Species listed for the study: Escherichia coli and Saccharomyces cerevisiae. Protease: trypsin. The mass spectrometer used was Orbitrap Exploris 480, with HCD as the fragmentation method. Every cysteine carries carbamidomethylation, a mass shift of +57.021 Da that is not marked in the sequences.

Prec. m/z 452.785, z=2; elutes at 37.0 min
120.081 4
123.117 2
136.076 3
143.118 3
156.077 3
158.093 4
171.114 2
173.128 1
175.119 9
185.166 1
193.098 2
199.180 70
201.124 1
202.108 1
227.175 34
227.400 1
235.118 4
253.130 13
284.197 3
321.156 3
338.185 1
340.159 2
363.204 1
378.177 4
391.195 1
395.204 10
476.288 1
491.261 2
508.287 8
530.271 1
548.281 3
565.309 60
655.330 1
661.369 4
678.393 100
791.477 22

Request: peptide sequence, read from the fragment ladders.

Precursor m/z = 452.785, charge = 2+, neutral mass = 903.555 Da.

y ladder, read from the C-terminal end, beginning with water plus a proton (19.018):
y1 175.119: +156.101 = R
y2 338.185: +163.066 = Y
y3 395.204: +57.019 = G
y4 508.287: +113.083 = L/I
y5 565.309: +57.022 = G
y6 678.393: +113.084 = L/I
y7 791.477: +113.084 = L/I
Between the last y ion and the whole peptide (MH+): 113.09 = L/I

The peptide assignment is ILIGLGYR, for which the calculated mass is 903.554 Da. The masses do not tell L from I, so that choice is not read from the ladders.

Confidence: very high
Peaks accounted for: 175.119 (y1); 338.185 (y2); 395.204 (y3); 508.287 (y4); 565.309 (y5); 678.393 (y6); 791.477 (y7); 227.175 (b2); 158.093 (y1-NH3); 321.156 (y2-NH3); 378.177 (y3-NH3); 491.261 (y4-NH3); 548.281 (y5-NH3); 661.369 (y6-NH3); 199.180 (a2); 143.118 (IG-CO internal); 171.114 (IG internal); 284.197 (LIG internal); 391.195 (GLGY internal); 136.076 (Imm-Y)